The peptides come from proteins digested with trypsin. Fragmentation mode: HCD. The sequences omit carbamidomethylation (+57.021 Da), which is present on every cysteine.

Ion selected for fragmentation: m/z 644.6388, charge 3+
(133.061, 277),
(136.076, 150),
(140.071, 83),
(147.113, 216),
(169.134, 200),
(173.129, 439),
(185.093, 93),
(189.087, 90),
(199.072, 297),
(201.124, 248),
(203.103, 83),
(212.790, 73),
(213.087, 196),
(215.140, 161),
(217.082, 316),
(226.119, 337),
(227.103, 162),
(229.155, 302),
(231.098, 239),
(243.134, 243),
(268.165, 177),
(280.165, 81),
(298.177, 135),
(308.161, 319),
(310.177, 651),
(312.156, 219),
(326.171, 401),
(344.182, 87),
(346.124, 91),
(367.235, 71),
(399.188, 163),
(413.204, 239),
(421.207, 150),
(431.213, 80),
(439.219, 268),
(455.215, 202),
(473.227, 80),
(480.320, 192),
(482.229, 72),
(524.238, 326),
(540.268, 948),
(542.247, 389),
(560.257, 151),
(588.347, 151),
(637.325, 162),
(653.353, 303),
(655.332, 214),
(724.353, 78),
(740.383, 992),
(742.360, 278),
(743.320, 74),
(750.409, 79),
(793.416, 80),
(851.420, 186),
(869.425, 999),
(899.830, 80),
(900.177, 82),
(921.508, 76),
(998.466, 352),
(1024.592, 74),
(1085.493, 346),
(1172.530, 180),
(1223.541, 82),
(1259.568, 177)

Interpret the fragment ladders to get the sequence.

The neutral mass calculated from the precursor m/z 644.6388 and charge 3+ is 1930.895 Da.

y series, read from the C-terminus, beginning at water plus a proton (19.018):
y1 147.113: +128.095 = K
y2 310.177: +163.064 = Y
y3 439.219: +129.042 = E
y4 540.268: +101.049 = T
y5 653.353: +113.085 = L/I
y6 740.383: +87.030 = S
y7 869.425: +129.042 = E
y8 998.466: +129.041 = E
y9 1085.493: +87.027 = S
y10 1172.530: +87.037 = S
y11 1259.568: +87.038 = S
End of the y ladder to MH+: 672.33 = an unread stretch

From the N-terminus, the b series, with one proton (1.007) as its origin:
b2 231.098: +230.091 = a gap (could be E + T, or M + V, in either order)
b3 344.182: +113.084 = L/I
b4 473.227: +129.045 = E
b5 560.257: +87.030 = S

The complement of y 1259.568 lies 113.08 from b 560.257: L/I

These steps get as far as [gap 230.091]LESLSSSEESLTEYK, leaving the gaps open. L is written for L/I.

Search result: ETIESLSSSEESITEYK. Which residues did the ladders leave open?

230.091: ET, 230.090 by calculation
Its calculated mass is 1930.890 Da, and the precursor gives 1930.895.

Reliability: very strong, 99%
Labelled peaks: {"136.076": "Y immonium", "147.113": "y1", "173.129": "SL-CO internal", "189.087": "ES-CO internal", "199.072": "ES-H2O internal", "201.124": "SL internal", "203.103": "a2", "213.087": "b2-H2O", "215.140": "TI internal", "217.082": "ES internal", "231.098": "b2", "243.134": "IE internal", "310.177": "y2", "326.171": "b3-H2O", "344.182": "b3", "346.124": "SEE internal", "421.207": "y3-H2O", "431.213": "TIES internal", "439.219": "y3", "455.215": "b4-H2O", "473.227": "b4", "540.268": "y4", "542.247": "b5-H2O", "560.257": "b5", "653.353": "y5", "655.332": "b6-H2O", "740.383": "y6", "742.360": "b7-H2O", "869.425": "y7", "998.466": "y8", "1085.493": "y9", "1172.530": "y10", "1259.568": "y11"}